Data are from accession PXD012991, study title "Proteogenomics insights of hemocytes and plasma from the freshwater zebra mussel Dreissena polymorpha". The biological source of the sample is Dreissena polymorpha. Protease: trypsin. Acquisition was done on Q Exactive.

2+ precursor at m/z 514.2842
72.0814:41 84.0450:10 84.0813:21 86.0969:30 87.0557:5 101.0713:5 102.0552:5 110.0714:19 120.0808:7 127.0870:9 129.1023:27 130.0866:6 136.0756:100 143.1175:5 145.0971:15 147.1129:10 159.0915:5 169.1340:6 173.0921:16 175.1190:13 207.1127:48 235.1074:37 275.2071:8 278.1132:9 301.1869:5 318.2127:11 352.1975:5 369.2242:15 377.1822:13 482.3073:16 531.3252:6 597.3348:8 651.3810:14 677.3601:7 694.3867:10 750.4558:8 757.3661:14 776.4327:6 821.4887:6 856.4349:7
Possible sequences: not identified